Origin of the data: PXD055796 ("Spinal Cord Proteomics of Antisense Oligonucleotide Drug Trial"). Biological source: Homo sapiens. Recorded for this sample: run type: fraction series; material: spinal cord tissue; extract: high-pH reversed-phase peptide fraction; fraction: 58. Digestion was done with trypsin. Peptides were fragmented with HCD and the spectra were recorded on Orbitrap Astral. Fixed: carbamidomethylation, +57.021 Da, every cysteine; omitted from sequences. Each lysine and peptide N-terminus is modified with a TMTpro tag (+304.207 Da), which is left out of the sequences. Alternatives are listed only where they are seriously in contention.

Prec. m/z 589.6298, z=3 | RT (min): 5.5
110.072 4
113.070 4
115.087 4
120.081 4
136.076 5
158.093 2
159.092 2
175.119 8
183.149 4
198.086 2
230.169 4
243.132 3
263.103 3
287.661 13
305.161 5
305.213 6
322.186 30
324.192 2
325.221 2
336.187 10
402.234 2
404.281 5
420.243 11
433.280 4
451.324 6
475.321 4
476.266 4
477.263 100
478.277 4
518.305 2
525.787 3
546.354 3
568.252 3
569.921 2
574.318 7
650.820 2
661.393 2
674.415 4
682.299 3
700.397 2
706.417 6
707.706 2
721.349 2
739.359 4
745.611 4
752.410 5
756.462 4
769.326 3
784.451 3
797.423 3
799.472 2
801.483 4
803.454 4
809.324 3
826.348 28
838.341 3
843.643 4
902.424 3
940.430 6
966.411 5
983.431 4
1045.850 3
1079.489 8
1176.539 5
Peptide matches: {"DGPPLR[Deamidated]GSNMDFR": 0.90}
Modified residues: citrullination on R6 | Theoretical neutral mass: 1765.8742 Da | Precursor mass error: -3.8 ppm | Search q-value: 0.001 | Residues the ladder does not order: P4-L5, M10-D11
Peak labels: y1 (175.12) | y2 (322.19) | y4 (568.25) | y5 (682.30) | y6 (769.33) | y7 (826.35) | y8 (983.43) | b1 (420.24) | b2 (477.26) | b3 (574.32) | b5 (784.45) | y1-17 (158.09) | y2-17 (305.16) | y7-17 (809.32) | y8-17 (966.41) | y9-17 (1079.49) | y10-17 (1176.54) | a5 (756.46) | internal-DF (263.10) | Imm-F (120.08) | intact tag (305.21)